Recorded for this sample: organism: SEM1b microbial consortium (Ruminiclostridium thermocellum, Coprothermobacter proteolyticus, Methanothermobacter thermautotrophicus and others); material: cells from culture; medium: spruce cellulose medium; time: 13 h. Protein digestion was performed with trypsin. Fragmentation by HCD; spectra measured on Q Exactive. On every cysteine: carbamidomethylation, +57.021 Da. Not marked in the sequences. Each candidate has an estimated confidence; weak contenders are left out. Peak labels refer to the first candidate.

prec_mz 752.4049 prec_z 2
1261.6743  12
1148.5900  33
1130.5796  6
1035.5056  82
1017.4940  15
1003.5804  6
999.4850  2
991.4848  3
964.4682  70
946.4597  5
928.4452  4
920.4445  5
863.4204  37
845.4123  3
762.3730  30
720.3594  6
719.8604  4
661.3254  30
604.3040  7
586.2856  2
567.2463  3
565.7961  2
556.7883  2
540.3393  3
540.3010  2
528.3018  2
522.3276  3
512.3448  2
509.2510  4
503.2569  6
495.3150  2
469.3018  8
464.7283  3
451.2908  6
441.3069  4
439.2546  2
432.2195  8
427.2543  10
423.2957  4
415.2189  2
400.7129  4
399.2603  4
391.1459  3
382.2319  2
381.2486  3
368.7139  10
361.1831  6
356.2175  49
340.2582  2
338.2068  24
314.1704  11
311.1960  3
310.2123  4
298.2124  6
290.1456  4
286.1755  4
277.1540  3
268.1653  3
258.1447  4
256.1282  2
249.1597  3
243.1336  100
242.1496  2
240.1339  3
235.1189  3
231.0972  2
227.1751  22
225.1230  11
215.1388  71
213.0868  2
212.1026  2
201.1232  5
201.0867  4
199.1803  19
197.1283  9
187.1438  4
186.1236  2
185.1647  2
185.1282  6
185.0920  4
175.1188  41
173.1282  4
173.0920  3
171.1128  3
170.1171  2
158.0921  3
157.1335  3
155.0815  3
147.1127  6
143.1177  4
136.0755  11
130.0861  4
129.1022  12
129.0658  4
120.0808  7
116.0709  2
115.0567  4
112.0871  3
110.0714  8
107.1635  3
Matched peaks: y1 = 175.1188, y2 = 290.1456, y3 = 361.1831, y4 = 432.2195, y5 = 503.2569, y6 = 604.3040, y7 = 661.3254, y8 = 762.3730, y9 = 863.4204, y10 = 964.4682, y11 = 1035.5056, y12 = 1148.5900, y13 = 1261.6743, b2 = 243.1336, b3 = 356.2175, b4 = 469.3018, b5 = 540.3393, y1-NH3 = 158.0921, y9-H2O = 845.4123, y10-H2O = 946.4597, y11-H2O = 1017.4940, y11-H2O++ = 509.2510, y12-H2O = 1130.5796, y12-H2O++ = 565.7961, b2-H2O = 225.1230, b3-H2O = 338.2068, b4-H2O = 451.2908, b5-H2O = 522.3276, a2 = 215.1388, a4 = 441.3069, a5 = 512.3448, internal AT-H2O = 155.0815, internal LA-CO = 157.1335, internal AT = 173.0920, internal LA = 185.1282, internal IL-CO = 199.1803, internal IL = 227.1751, internal LAT-H2O = 268.1653, internal LAT = 286.1755, internal LLA = 298.2124, internal ILL = 340.2582, internal LLAT = 399.2603, immonium R-NH3 = 112.0871
Shortlist:
1. EILLATTTGTAAADR (99%)
Modifications: none; Molecular formula: C63H110N18O24; Theoretical neutral mass: 1502.7940 Da; Error: +0.8 ppm; Organism: Coprothermobacter proteolyticus; Neutral mass: 1502.795 Da; Stretches of unproven order: E1-I2